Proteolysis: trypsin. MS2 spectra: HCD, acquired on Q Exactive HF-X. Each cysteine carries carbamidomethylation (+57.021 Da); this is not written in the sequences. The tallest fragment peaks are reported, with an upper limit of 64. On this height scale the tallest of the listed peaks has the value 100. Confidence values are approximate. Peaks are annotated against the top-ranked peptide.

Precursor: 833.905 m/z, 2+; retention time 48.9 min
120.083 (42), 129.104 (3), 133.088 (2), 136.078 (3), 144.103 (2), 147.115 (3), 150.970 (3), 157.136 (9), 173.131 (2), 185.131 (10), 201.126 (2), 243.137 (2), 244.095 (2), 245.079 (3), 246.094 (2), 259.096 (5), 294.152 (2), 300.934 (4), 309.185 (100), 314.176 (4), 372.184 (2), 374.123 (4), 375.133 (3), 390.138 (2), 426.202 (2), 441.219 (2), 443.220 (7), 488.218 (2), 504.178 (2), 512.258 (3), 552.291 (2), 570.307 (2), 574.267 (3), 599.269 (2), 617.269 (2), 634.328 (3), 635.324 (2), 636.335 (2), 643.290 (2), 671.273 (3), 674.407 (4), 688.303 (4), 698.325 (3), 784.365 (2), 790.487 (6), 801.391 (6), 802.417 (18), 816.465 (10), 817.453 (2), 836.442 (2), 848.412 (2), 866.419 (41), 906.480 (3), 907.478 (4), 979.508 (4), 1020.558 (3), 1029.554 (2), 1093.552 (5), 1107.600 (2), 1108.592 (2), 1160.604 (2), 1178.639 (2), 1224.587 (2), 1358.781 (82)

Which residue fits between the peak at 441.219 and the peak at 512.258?
The gap comes to 71.039. The residue that fits is alanine (A), residue mass 71.037.

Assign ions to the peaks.
120.083 is imm. F | 129.104 is y1-H2O | 147.115 is y1 | 157.136 is a2 | 185.131 is b2 | 294.152 is y2 | 314.176 is b3 | 372.184 is int IEE | 390.138 is int EEM | 426.202 is int PAGEA | 441.219 is y3 | 443.220 is b4 | 512.258 is y4 | 574.267 is b5 | 634.328 is y6-CH4SO | 671.273 is b6-NH3 | 688.303 is b6 | 698.325 is y6 | 784.365 is b7-NH3 | 801.391 is b7 | 802.417 is y8-CH4SO | 848.412 is y8-H2O | 866.419 is y8 | 979.508 is y9 | 1029.554 is y10-CH4SO | 1093.552 is y10 | 1224.587 is y11

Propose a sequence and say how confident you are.
AIEEMNIPAGEAFM[+15.9949]K
Certainty: 99%
Could also be: none in contention

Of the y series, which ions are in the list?
y1, y2, y3, y4, y6, y8, y9, y10 and y11.

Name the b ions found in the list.
b2, b3, b4, b5, b6 and b7.

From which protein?
Probable endonuclease 4 (nfo, A0AAW9K0E1, Carnobacterium maltaromaticum), residues 45 to 59.

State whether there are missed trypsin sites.
No, none.